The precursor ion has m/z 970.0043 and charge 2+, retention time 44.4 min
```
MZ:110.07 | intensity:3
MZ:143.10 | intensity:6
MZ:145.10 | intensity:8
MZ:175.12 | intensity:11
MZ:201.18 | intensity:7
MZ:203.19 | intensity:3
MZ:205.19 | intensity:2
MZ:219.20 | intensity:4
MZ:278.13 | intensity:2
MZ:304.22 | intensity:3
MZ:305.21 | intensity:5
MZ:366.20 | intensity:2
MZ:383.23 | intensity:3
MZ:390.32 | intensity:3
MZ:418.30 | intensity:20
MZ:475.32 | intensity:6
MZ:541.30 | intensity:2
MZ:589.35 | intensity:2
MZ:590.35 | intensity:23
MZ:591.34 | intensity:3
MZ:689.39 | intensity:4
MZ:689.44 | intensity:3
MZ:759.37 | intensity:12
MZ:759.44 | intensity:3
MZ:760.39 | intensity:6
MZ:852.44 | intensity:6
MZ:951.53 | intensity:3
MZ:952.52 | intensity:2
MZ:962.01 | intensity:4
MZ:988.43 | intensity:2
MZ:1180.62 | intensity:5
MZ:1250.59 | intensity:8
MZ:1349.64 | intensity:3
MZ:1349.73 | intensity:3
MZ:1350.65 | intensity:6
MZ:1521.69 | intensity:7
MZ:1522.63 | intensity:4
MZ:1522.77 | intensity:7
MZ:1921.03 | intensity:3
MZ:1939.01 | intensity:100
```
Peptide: (+304.21)-LGDVYVNDAFGTAHR
Certainty: firm, 99%
Modifications: an iTRAQ 8-plex tag on the N-terminus | Molecular formula: C79[13C]7H131N24[15N]O26 | Theoretical neutral mass: 1937.9902 Da | Error: +2.0 ppm | Matched intensity: 63% | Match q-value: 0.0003 | Neutral mass: 1937.994 Da
Peak labels: 175.12 y1, 1250.59 y11, 1349.64 y12, 1521.69 y14, 418.30 b1, 475.32 b2, 590.35 b3, 951.53 b6, 1180.62 b8, 366.20 y3-17, 1939.01 precursor, 110.07 immonium H, 305.21 tag ion

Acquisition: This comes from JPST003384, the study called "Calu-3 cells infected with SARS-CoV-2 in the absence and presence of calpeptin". The specimen is from Homo sapiens. Experimental condition: strain: Calu-3; material: cells. The proteins were cleaved with trypsin. Note that the instrument was TripleTOF 5600.